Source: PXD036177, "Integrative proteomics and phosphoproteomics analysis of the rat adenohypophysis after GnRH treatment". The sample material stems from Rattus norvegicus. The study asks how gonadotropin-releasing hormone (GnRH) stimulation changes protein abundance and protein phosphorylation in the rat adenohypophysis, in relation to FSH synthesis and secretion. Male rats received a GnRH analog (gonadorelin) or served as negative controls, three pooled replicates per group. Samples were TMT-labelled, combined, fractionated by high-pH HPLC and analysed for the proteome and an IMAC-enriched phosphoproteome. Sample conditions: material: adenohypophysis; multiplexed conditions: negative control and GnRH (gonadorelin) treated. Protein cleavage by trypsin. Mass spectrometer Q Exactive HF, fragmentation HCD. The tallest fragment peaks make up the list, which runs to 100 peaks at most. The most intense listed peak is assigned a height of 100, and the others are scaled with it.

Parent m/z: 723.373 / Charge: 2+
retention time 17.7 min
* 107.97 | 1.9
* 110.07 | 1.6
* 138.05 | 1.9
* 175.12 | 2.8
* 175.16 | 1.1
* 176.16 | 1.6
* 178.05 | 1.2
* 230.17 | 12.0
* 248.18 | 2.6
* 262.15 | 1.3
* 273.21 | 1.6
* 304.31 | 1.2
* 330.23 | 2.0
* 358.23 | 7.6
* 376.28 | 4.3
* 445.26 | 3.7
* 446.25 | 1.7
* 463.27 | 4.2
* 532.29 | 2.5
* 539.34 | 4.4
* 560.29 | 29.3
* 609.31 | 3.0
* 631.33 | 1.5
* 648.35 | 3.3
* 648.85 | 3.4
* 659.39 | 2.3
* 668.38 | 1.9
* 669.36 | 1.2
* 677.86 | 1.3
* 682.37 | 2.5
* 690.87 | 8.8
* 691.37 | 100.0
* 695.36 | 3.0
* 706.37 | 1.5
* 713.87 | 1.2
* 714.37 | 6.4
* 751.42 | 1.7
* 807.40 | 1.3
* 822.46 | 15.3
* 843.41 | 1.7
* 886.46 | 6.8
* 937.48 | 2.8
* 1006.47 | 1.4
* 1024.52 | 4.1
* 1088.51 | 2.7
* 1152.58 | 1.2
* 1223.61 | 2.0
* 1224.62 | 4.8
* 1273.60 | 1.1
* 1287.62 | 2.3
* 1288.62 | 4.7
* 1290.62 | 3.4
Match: [TMT6plex]-QSN[Deamidated]AM[Oxidation]EYK[TMT6plex] (0.99)
Molecular formula: C56[13C]8H102N12[15N]2O21S
Calculated monoisotopic mass: 1444.7274 Da
Matched intensity: 73%
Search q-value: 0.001
Organism: Rattus norvegicus
Observed mass: 1444.731 Da
Fragment ions: y1 = 376.28, y2 = 539.34, y3 = 668.38, y5 = 886.46, y7 = 1088.51, b1 = 358.23, b2 = 445.26, b3 = 560.29, b4 = 631.33, y4-CH4SO = 751.42, y5-CH4SO = 822.46, y6-CH4SO = 937.48, y7-CH4SO = 1024.52, b6-CH4SO = 843.41, b7-CH4SO = 1006.47, a1 = 330.23, a3 = 532.29, parent-CH4SO^2+ = 691.37, parent-H2O^2+ = 714.37, cleaved tag = 230.17